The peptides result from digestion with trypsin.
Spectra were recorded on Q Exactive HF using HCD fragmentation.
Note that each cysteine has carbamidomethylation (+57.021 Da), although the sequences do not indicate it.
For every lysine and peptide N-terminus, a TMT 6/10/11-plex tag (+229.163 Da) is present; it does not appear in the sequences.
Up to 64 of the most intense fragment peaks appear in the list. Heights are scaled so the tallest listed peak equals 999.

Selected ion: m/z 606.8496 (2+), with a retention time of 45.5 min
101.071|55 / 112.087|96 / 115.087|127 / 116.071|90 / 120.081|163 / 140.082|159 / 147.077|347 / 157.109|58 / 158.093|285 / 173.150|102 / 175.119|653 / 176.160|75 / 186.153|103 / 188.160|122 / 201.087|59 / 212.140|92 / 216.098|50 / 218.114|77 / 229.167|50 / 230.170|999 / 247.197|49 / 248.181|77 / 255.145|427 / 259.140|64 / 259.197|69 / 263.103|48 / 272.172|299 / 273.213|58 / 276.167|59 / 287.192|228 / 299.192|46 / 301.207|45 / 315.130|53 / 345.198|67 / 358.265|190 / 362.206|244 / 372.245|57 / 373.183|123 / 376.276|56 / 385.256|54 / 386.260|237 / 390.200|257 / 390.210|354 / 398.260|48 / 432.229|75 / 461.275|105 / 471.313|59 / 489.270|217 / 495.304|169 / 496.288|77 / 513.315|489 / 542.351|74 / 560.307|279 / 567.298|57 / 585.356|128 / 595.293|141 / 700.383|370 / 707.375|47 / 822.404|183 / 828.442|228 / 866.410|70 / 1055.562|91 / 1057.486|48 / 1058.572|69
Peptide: GVQADQIPR (prob. 99%)
PTMs: only the fixed ones | Explained intensity: 52% | Cleavages seen: 7 of 8 | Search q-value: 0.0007 | Precursor neutral mass: 1211.685 Da | Order not shown by the fragments: Q3-A4
Peak assignments: 175.119 = y1+, 272.172 = y2+, 385.256 = y3+, 513.315 = y4+, 287.192 = b1+, 386.260 = b2+, 585.356 = b4+, 700.383 = b5+, 828.442 = b6+, 157.109 = y1-H2O+, 158.093 = y1-NH3+, 255.145 = y2-NH3+, 495.304 = y4-H2O+, 496.288 = y4-NH3+, 259.197 = a1+, 358.265 = a2+, 315.130 = int(QAD), 101.071 = immonium Q, 112.087 = immonium R-NH3, 230.170 = tag ion
Probably co-isolated: CVAFDNTR [z=2] - 276.167 = y2+, 390.210 = y3+, 489.270 = b2+, 560.307 = b3+, 707.375 = b4+, 822.404 = b5+